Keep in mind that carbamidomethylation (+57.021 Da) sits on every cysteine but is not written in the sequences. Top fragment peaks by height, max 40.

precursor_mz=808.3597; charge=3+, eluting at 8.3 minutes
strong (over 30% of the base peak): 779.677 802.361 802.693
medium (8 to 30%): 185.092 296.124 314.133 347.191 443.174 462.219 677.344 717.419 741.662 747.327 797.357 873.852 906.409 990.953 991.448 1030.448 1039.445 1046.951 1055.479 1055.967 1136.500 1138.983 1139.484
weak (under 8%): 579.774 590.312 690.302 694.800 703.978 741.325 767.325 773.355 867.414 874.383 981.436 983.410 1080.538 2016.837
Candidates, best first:
1. SPEETEKDKNETENDSKDAEK, 0.99
Modifications: none; Theoretical neutral mass: 2422.0620 Da; Precursor mass error: -1.9 ppm; Intensity explained: 68%; Cleavages seen: 13 of 20; Protein match: Nucleosome-remodeling factor subunit BPTF (BPTF, Q12830); Position in protein: 572-592; Species: Homo sapiens; Measured neutral mass: 2422.057 Da; Order not shown by the fragments: S1-P2, T5-K9, N14-D15, A19-E20
Ion assignments: 185.092 (b2) | 296.124 (b3-H2O) | 314.133 (b3) | 347.191 (y3) | 443.174 (b4) | 462.219 (y4) | 579.774 (b10^2) | 590.312 (y5) | 677.344 (y6) | 690.302 (y12^2) | 694.800 (b12^2) | 703.978 (y18^3) | 802.361 (precursor-H2O^3) | 802.693 (precursor-NH3^3) | 873.852 (b15^2) | 906.409 (y8) | 981.436 (b17^2) | 990.953 (y17^2) | 1030.448 (b18-NH3^2) | 1046.951 (y18-NH3^2) | 1055.479 (y18^2) | 1136.500 (y10) | 1138.983 (b20^2) | 1139.484 (b20^2 13C)

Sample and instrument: Organism of origin: Homo sapiens. The digest was prepared with trypsin. Fragmentation type: HCD.